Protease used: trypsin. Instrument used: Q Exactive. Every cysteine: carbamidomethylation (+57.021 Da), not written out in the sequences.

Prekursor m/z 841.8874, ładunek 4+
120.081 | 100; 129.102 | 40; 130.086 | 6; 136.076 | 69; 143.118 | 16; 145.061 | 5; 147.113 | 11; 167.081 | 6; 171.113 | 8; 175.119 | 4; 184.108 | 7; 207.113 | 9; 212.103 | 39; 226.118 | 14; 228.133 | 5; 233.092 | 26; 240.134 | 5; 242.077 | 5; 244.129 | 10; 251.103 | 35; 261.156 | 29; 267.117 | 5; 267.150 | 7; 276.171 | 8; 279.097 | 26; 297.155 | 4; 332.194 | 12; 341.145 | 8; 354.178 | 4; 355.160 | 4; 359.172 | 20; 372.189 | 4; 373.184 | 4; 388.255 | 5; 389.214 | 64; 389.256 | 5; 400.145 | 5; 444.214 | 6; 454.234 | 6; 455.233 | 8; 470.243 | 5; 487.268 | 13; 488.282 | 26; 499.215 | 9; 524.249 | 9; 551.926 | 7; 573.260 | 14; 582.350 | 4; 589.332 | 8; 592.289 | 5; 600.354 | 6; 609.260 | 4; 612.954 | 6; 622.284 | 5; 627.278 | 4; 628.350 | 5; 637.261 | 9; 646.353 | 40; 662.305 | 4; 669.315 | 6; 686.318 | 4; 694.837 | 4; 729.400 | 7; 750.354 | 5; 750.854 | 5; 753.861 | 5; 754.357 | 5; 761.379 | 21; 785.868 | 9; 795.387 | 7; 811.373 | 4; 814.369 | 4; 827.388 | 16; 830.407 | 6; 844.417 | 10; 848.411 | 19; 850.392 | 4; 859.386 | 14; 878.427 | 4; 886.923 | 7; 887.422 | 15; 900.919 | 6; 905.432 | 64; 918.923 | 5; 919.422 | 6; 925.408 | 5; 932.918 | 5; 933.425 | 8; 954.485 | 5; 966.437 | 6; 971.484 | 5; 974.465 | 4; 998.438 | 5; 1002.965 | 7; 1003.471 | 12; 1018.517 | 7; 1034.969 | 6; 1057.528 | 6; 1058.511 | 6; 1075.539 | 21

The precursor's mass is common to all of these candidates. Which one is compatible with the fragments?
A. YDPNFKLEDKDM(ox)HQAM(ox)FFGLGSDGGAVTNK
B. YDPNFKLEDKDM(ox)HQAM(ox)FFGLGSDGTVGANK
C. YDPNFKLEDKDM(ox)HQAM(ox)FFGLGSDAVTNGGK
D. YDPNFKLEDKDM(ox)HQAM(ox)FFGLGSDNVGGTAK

Option B.

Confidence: 0.98
Marked peaks: 120.081 [Imm-F], 129.102 [y1-H2O], 130.086 [y1-NH3], 136.076 [Imm-Y], 143.118 [internal GL-CO], 145.061 [internal GS], 147.113 [y1], 171.113 [internal GL], 184.108 [internal PN-CO], 212.103 [internal PN], 228.133 [internal GLG], 244.129 [y2-NH3], 251.103 [a2], 261.156 [y2], 276.171 [internal FK], 279.097 [b2], 332.194 [y3], 359.172 [internal PNF], 372.189 [y4-NH3], 389.214 [y4], 389.256 [internal FKL], 444.214 [y10-H2O^2+], 487.268 [internal PNFK], 488.282 [y5], 589.332 [y6], 600.354 [internal PNFKL], 637.261 [b5], 646.353 [y7], 761.379 [y8], 785.868 [y16-NH3^2+], 830.407 [y9-H2O], 848.411 [y9], 887.422 [y10-H2O], 905.432 [y10], 998.438 [b16^2+], 1018.517 [y11], 1057.528 [y12-H2O], 1058.511 [y12-NH3], 1075.539 [y12]